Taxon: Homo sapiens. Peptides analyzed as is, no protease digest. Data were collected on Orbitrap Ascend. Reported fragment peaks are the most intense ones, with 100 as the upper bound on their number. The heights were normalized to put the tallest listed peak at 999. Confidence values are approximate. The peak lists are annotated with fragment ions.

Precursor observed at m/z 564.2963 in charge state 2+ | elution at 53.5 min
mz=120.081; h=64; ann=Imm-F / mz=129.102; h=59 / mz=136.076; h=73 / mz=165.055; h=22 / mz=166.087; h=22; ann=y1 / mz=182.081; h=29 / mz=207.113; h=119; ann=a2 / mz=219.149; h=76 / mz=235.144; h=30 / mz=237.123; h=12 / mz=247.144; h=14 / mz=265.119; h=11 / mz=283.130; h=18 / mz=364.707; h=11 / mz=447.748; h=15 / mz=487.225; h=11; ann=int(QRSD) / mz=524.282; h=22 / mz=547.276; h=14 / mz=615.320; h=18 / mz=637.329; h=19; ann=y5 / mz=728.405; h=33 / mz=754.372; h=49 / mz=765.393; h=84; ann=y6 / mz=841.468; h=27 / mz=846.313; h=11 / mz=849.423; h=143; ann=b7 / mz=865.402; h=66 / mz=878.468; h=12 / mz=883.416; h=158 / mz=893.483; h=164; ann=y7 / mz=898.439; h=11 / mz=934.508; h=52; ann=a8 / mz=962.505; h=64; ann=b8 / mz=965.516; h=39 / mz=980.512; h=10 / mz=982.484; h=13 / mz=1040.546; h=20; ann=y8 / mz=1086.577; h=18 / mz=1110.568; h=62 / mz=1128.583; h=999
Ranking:
  SFKQRSDLF - almost certain, 99%
PTMs: none | Elemental formula: C51H78N14O15 | Monoisotopic mass: 1126.5771 Da | Precursor mass error: +0.8 ppm | Explained intensity: 28% | Species: Homo sapiens